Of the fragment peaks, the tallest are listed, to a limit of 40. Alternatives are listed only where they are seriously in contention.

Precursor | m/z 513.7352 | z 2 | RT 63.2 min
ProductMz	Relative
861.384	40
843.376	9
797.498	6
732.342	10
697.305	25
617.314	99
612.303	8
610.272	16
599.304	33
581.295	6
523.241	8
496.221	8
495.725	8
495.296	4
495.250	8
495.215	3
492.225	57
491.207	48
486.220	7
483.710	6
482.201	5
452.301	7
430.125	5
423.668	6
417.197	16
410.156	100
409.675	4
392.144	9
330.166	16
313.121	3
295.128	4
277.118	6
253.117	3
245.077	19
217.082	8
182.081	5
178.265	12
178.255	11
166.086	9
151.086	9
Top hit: SEISSIDEF (0.99)
Mods: none | Molecular formula: C44H67N9O19 | Theoretical neutral mass: 1025.4553 Da | Bonds covered: 7 of 8 | Species: Homo sapiens | Residues whose order the peaks leave open: S1-E2
Peak labels:
ion	m/z
y1	166.09
b2	217.08
internal DE	245.08
y2-H2O	277.12
y2	295.13
b3	330.17
y3-H2O	392.14
y3	410.16
b4	417.20
b5-H2O	486.22
y4	523.24
b6-H2O	599.30
y5	610.27
b6	617.31
y6	697.31
b7	732.34
b8-H2O	843.38
b8	861.38

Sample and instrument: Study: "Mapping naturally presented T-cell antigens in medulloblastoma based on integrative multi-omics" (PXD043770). Sample source (organism): Homo sapiens. Sample conditions: material: brain tumor tissue; clinical group: medulloblastoma; extract: HLA class I immunoprecipitation (W6/32). The peptides under study were measured in the absence of a protease digestion step. Note that the data were acquired on Orbitrap Fusion Lumos with CID fragmentation.